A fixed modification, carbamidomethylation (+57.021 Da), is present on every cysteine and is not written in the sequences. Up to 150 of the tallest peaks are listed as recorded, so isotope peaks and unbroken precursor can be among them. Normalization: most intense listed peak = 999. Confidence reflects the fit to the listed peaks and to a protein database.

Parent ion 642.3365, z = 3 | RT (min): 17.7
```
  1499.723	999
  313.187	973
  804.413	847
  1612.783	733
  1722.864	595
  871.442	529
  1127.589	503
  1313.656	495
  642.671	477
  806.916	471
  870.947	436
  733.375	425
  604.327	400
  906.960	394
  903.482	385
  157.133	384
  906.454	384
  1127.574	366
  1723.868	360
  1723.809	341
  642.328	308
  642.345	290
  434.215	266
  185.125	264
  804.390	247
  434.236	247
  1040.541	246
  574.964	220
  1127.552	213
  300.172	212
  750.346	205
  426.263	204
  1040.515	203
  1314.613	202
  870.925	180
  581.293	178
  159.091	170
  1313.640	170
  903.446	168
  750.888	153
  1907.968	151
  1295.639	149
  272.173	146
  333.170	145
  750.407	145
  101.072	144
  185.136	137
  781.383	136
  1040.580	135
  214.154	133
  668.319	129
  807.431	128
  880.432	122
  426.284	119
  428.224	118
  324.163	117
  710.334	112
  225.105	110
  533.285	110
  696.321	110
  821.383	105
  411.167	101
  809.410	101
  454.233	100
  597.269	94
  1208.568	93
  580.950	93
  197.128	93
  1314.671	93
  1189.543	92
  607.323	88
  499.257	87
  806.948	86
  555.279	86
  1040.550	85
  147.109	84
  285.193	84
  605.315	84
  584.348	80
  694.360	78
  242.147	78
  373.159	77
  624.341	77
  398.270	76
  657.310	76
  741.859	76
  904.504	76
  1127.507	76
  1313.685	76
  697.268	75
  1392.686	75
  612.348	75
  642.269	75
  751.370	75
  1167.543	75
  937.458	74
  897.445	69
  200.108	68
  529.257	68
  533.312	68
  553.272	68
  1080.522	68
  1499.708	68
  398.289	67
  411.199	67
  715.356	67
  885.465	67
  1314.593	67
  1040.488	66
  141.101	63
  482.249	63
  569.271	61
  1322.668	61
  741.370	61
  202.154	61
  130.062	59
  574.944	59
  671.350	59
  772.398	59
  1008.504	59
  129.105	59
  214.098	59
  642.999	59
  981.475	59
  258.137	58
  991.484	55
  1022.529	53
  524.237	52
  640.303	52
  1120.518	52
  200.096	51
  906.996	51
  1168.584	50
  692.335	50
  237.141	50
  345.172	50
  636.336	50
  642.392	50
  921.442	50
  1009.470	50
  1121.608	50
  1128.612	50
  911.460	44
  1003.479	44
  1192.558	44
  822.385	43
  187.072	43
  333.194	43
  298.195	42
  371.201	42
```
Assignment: LAQLWWSHVAEAVTGEK
Confidence: confident
Monoisotopic mass: 1923.9843 Da
Cleavages seen: 14 of 16
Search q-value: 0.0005
Observed mass: 1923.988 Da
Residues whose order the peaks leave open: G15-K17
Peak annotations: {"1499.723": "y13", "313.187": "b3", "804.413": "y8", "1612.783": "y14", "1722.864": "y15-H2O", "871.442": "y15^2+ 13C", "1313.656": "y12", "806.916": "y14^2+", "870.947": "y15^2+", "733.375": "y7", "604.327": "y6", "906.960": "y16^2+ 13C", "903.482": "y9", "157.133": "a2", "906.454": "y16^2+", "1127.574": "y11", "1723.868": "y15-H2O 13C", "1723.809": "y15-NH3", "434.215": "y4", "185.125": "b2", "1040.541": "y10", "300.172": "internal LW", "426.263": "b4", "159.091": "imm. W", "1295.639": "y12-H2O", "272.173": "internal LW-CO", "333.170": "y3", "101.072": "imm. Q", "214.154": "internal QL-CO", "324.163": "internal SHV", "533.285": "y5", "555.279": "y11-H2O^2+", "285.193": "a3", "242.147": "internal QL", "741.859": "y13-NH3^2+", "1392.686": "b12", "612.348": "b5", "897.445": "y16-H2O^2+", "715.356": "y7-H2O", "885.465": "b7", "741.370": "y13-H2O^2+", "1022.529": "b8", "636.336": "precursor-H2O^3+", "1121.608": "b9", "187.072": "internal GE"}

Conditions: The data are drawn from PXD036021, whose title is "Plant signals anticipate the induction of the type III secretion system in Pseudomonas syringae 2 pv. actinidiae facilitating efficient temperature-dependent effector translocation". The sample originates from Pseudomonas syringae. Sample details: material: culture supernatant (secretome); medium: hrp-inducing minimal medium (HIM). The peptides come from proteins digested with trypsin. The instrument used was TripleTOF 5600.